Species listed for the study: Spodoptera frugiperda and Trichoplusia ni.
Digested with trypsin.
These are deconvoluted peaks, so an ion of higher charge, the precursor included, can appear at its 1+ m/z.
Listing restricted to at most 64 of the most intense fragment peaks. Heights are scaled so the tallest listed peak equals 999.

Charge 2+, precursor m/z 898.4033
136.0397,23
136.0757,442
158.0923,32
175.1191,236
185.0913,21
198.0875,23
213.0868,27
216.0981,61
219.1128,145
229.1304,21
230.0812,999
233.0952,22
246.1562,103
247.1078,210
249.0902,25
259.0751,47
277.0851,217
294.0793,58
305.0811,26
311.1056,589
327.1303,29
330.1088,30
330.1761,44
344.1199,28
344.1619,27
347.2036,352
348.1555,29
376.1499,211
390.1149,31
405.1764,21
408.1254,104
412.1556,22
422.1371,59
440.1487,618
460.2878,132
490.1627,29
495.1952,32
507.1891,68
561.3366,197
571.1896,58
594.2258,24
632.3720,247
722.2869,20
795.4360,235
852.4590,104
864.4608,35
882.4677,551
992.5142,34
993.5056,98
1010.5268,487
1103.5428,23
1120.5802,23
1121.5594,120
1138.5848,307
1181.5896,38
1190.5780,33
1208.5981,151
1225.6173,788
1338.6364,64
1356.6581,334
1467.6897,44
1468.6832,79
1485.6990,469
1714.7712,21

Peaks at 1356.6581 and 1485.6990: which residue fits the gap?
The residue mass of glutamate (E) is 129.0426, which matches the gap of 129.0409.

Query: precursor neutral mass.
1794.792 Da. Working: subtract the proton mass 1.00728 from the m/z, then multiply by 2.

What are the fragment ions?
136.0757 immonium Y; 158.0923 y1-NH3; 175.1191 y1; 198.0875 int SQ-H2O; 216.0981 int SQ; 229.1304 y2-NH3; 246.1562 y2; 247.1078 b2-CH4SO; 249.0902 int M[+15.9949]E-CO; 259.0751 int M[+15.9949]E-H2O; 277.0851 int M[+15.9949]E; 311.1056 b2; 330.1761 y3-NH3; 347.2036 y3; 376.1499 b3-CH4SO; 390.1149 int M[+15.9949]EM-H2O; 408.1254 int M[+15.9949]EM; 412.1556 a3; 422.1371 b3-H2O; 440.1487 b3; 460.2878 y4; 507.1891 b4-CH4SO; 561.3366 y5; 571.1896 b4; 594.2258 b5-CH4SO; 632.3720 y6; 795.4360 y7; 864.4608 y8-H2O; 882.4677 y8; 992.5142 y9-H2O; 993.5056 y9-NH3; 1010.5268 y9; 1120.5802 y10-H2O; 1121.5594 y10-NH3; 1138.5848 y10; 1208.5981 y11-NH3; 1225.6173 y11; 1338.6364 y12-H2O; 1356.6581 y12; 1467.6897 y13-H2O; 1468.6832 y13-NH3; 1485.6990 y13

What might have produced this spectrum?
YM[+15.9949]EMSQQSYATITAR
Posterior probability: 99%
Alternative assignments: none found